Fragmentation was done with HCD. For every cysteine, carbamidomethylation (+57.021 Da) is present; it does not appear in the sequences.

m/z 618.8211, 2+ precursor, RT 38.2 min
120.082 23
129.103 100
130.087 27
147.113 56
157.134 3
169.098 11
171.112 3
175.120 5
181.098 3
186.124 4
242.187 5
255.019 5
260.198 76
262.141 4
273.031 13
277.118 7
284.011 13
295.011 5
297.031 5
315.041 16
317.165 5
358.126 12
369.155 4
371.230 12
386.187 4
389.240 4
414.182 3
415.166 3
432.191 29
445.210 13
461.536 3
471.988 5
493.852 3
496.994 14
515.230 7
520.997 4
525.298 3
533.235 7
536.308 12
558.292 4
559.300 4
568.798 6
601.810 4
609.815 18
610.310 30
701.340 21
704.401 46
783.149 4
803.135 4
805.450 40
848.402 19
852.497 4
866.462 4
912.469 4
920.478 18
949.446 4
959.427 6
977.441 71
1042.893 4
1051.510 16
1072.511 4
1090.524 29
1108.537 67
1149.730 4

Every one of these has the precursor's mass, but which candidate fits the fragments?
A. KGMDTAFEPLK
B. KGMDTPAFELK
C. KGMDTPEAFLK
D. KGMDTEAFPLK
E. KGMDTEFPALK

B (KGMDTPAFELK).

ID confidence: 99%
Identified fragments:
147.113: y1
260.198: y2
389.240: y3
536.308: y4
704.401: y6
805.450: y7
920.478: y8
1051.510: y9
1108.537: y10
186.124: b2
317.165: b3
432.191: b4
533.235: b5
701.340: b7
848.402: b8
977.441: b9
1090.524: b10
129.103: y1-H2O
130.087: y1-NH3
242.187: y2-H2O
371.230: y3-H2O
169.098: b2-NH3
414.182: b4-H2O
415.166: b4-NH3
515.230: b5-H2O
959.427: b9-H2O
1072.511: b10-H2O
949.446: a9
609.815: precursor-H2O²⁺
610.310: precursor-NH3²⁺
277.118: internal FE
445.210: internal PAFE
558.292: internal PAFEL
120.082: imm. F